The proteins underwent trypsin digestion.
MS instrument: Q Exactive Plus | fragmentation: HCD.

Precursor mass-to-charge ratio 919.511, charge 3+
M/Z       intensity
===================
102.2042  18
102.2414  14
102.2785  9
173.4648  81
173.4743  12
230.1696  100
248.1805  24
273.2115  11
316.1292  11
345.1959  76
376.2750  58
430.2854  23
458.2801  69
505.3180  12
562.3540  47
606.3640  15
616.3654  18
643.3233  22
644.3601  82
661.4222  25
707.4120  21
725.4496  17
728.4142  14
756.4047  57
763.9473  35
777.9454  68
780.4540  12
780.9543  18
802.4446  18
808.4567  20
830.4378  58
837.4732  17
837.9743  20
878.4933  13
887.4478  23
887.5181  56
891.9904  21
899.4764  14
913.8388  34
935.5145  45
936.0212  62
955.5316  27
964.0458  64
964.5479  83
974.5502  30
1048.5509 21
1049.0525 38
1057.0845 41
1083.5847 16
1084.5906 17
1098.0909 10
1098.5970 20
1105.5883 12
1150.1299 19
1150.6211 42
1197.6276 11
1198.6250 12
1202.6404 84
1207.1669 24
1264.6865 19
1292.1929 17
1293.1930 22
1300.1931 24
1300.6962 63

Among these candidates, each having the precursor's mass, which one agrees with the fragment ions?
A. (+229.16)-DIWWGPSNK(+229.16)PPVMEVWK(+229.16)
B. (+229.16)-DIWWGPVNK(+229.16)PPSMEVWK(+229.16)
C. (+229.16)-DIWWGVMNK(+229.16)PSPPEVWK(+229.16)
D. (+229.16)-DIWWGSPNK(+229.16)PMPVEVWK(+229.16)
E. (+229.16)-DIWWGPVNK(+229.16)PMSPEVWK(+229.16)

E, which is (+229.16)-DIWWGPVNK(+229.16)PMSPEVWK(+229.16).

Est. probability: 99%
Assignments: 376.2750 -> y1 +K(+229.16), 562.3540 -> y2 +W, 661.4222 -> y3 +V, 887.5181 -> y5 +PE, 974.5502 -> y6 +S, 1105.5883 -> y7 +M, 1202.6404 -> y8 +P, 780.4540 -> y9^2 +K(+229.16), 837.4732 -> y10^2 +N, 964.0458 -> y13^2 +GPV, 1057.0845 -> y14^2 +W, 1150.1299 -> y15^2 +W, 345.1959 -> b1 +(+229.16)-D, 458.2801 -> b2 +I, 644.3601 -> b3 +W, 830.4378 -> b4 +W, 1083.5847 -> b7 +GPV, 1197.6276 -> b8 +N, 777.9454 -> b9^2 +K(+229.16), 891.9904 -> b11^2 +PM, 935.5145 -> b12^2 +S, 1048.5509 -> b14^2 +PE, 1098.0909 -> b15^2 +V, 878.4933 -> y11-NH3^2, 955.5316 -> y13-NH3^2, 430.2854 -> a2, 616.3654 -> a3, 802.4446 -> a4, 913.8388 -> precursor-NH3^3, 316.1292 -> PMS internal, 230.1696 -> cleaved tag, 780.9543 -> y9^2 isotope, 837.9743 -> y10^2 isotope, 936.0212 -> b12^2 isotope, 964.5479 -> y13^2 isotope, 1049.0525 -> b14^2 isotope, 1084.5906 -> b7 isotope, 1098.5970 -> b15^2 isotope, 1198.6250 -> b8 isotope